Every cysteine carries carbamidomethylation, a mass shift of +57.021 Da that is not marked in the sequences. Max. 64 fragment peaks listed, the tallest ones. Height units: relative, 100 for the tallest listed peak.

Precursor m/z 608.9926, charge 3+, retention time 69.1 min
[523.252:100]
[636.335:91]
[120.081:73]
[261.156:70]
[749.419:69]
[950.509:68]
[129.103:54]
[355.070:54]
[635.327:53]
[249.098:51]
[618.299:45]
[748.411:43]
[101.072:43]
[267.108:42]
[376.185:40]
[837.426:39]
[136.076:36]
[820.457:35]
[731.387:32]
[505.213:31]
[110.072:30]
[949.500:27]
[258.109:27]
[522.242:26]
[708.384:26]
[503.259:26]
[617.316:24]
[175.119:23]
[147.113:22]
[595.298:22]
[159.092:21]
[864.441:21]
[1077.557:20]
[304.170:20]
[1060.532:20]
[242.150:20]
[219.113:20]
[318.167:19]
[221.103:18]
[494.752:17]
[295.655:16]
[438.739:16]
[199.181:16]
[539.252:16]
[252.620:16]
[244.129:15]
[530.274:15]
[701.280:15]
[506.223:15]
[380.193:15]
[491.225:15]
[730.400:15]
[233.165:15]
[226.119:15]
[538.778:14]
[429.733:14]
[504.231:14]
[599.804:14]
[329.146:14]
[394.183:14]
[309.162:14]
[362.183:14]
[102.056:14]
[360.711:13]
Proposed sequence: QQHQLIQEALIFDNK, probability 0.99
PTMs: none
Elemental formula: C81H129N23O25
Theoretical neutral mass: 1823.9530 Da
Matched intensity: 66%
Cleavages seen: 12 of 14
Source protein: Alpha-actinin-4 (ACTN4, O43707)
Species: Homo sapiens
Fragment annotation:
a1	101.07
imm E	102.06
imm H	110.07
imm F	120.08
y1-H2O	129.10
y1	147.11
internal QL	242.15
y2-NH3	244.13
b4-H2O(2+)	252.62
internal QE	258.11
y2	261.16
b5-H2O(2+)	309.16
b5(2+)	318.17
internal QEA	329.15
y3	376.19
b3	394.18
b7-H2O(2+)	429.73
b7(2+)	438.74
b8-NH3(2+)	494.75
b8(2+)	503.26
b4-H2O	504.23
b4-NH3	505.21
y4-NH3	506.22
b4	522.24
y4	523.25
b9(2+)	538.78
b5-H2O	617.32
b5-NH3	618.30
b5	635.33
y5	636.34
b6-H2O	730.40
b6-NH3	731.39
b6	748.41
y6	749.42
y7	820.46
y8	949.50
y9-NH3	1060.53
y9	1077.56

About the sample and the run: Source species: Homo sapiens. Experimental condition: material: kidney tissue; method: LC-MS/MS, Q Exactive HF. Fragmentation = HCD.